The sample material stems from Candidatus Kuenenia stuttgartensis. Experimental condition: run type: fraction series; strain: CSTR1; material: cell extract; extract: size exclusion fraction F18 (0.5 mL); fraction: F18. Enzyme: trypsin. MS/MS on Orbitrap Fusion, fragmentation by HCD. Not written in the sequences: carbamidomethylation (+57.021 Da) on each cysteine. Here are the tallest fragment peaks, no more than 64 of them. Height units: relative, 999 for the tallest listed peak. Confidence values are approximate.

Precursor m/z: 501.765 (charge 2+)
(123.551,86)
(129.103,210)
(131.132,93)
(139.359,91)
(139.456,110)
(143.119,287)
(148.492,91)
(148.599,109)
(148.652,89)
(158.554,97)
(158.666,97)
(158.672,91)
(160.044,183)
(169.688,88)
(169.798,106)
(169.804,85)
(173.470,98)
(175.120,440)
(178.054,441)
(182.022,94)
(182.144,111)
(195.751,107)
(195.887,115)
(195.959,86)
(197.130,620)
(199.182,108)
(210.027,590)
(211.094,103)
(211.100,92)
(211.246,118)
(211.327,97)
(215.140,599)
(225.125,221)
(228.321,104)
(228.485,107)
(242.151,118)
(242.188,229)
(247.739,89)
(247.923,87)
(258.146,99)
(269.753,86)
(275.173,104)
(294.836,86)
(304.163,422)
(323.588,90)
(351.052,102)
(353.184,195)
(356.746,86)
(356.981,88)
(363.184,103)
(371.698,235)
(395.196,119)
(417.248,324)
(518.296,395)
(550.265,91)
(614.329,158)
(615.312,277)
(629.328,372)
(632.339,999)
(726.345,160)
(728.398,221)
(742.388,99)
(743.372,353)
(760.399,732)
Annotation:
| m/z | ion |
|---|---|
| 175.12 | y1 |
| 304.16 | y2 |
| 417.25 | y3 |
| 518.30 | y4 |
| 632.34 | y5 |
| 760.40 | y6 |
| 614.33 | y5-H2O |
| 615.31 | y5-NH3 |
| 742.39 | y6-H2O |
| 743.37 | y6-NH3 |
| 371.70 | y6-H2O(2+) |
| 225.13 | b2-H2O |
| 353.18 | b3-H2O |
| 215.14 | a2 |
| 242.15 | int. LQ |
Proposed sequence: ELQNTIER (prob. 0.99)
Modifications: none
Formula: C41H71N13O16
Calculated monoisotopic mass: 1001.5142 Da
Source protein: Strongly similar to sigma 54 response regulatory protein (zraR, Q1PYI3)
Taxon: Kuenenia stuttgartiensis
Residues the ladder does not order: E1-L2